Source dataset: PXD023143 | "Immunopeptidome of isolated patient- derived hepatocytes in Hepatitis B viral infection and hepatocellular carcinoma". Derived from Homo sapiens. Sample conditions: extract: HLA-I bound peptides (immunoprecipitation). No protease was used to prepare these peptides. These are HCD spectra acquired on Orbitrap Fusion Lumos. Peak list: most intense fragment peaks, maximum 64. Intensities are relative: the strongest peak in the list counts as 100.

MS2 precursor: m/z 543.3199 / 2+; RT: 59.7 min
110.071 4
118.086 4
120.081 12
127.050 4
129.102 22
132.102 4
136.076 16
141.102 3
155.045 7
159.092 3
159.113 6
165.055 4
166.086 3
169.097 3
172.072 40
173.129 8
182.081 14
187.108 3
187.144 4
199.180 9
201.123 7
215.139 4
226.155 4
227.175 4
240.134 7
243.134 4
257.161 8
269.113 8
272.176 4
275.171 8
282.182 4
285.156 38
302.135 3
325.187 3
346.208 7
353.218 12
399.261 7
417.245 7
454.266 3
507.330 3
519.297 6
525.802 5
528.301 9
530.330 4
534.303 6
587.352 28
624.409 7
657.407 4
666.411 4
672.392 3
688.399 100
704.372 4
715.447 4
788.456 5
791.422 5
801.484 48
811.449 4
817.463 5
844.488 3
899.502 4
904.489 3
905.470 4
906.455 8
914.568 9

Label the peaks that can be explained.
129.102 y1-H2O, 155.045 b2-NH3, 172.072 b2, 187.144 internal-IT-CO, 199.180 internal-LI-CO, 201.123 y2-NH3, 215.139 internal-IT, 227.175 internal-LI, 257.161 a3, 275.171 y3, 285.156 b3, 346.208 y4, 417.245 y5, 530.330 y6, 587.352 y7, 688.399 y8, 801.484 y9, 914.568 y10

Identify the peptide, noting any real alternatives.
GNLITGLAAGAK
Conf.: confident, 99%

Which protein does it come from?
Carbamoyl-phosphate synthase [ammonia], mitochondrial (CPS1, P31327), residues 296 to 307.

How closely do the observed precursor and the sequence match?
With a calculated m/z of 543.3193, the error comes to +1.1 ppm.